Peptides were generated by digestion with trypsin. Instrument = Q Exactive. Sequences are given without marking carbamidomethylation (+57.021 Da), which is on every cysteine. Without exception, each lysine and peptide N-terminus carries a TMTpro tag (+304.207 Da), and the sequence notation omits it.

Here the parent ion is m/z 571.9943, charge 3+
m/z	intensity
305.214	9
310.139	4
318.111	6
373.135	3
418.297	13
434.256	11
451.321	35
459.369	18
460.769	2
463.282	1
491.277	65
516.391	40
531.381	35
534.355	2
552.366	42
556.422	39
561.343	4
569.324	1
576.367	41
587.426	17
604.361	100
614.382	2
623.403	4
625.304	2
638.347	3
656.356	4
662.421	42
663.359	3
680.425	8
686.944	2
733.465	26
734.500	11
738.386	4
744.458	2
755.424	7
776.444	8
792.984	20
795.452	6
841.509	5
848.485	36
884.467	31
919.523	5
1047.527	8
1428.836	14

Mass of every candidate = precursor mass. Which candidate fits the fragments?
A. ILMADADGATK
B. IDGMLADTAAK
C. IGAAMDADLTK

ILMADADGATK, choice A. Matched ions (b and y): 11 for A, 2 for B and 3 for C.

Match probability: 99%
Peak assignments: cleaved tag (305.214) | MAD internal (318.111) | ADAD internal (373.135) | b1 (418.297) | y1 (451.321) | b2 (531.381) | y2-H2O (534.355) | y2 (552.366) | y3 (623.403) | b3 (662.421) | y4 (680.425) | b4 (733.465) | y5 (795.452) | b5 (848.485) | b6 (919.523)